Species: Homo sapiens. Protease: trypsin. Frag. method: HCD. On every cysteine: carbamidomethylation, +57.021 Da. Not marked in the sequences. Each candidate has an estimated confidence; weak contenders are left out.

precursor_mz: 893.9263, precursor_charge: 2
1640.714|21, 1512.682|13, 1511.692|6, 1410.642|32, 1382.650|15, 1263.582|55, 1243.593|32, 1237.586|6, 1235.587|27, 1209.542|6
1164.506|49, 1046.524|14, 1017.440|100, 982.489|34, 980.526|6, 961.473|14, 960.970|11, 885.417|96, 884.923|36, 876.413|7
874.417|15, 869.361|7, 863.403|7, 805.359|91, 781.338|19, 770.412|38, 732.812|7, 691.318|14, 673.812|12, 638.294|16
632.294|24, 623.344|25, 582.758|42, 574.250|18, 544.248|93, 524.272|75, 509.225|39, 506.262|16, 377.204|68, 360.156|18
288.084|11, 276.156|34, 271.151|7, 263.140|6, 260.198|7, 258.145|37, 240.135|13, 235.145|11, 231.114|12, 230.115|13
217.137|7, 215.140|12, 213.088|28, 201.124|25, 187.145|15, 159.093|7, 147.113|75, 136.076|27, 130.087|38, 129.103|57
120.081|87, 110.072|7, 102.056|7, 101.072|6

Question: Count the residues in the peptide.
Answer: The peptide is 15 residues long.

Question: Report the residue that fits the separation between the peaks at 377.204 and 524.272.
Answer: The gap amounts to 147.068; the matching residue is phenylalanine (F) at residue mass 147.068.

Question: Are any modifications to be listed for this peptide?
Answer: No, nothing to report.

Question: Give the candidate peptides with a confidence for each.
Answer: NRSADFNPDFVFTEK
How sure: 99%

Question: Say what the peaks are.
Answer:
147.11 → y(1)
276.16 → y(2)
377.20 → y(3)
524.27 → y(4)
623.34 → y(5)
770.41 → y(6)
982.49 → y(8)
1243.59 → y(10)
271.15 → b(2)
544.25 → b(5)
691.32 → b(6)
805.36 → b(7)
1017.44 → b(9)
509.23 → b(9)²⁺
1164.51 → b(10)
582.76 → b(10)²⁺
1263.58 → b(11)
632.29 → b(11)²⁺
1410.64 → b(12)
1511.69 → b(13)
129.10 → y(1)-H2O
130.09 → y(1)-NH3
258.15 → y(2)-H2O
506.26 → y(4)-H2O
574.25 → b(10)-NH3²⁺
1235.59 → a(11)
1382.65 → a(12)
884.92 → parent-H2O²⁺
885.42 → parent-NH3²⁺
213.09 → PD internal
360.16 → PDF internal
102.06 → imm. E
120.08 → imm. F

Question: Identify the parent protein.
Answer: Probable ATP-dependent RNA helicase DDX27 (DDX27, Q96GQ7), residues 46 to 60.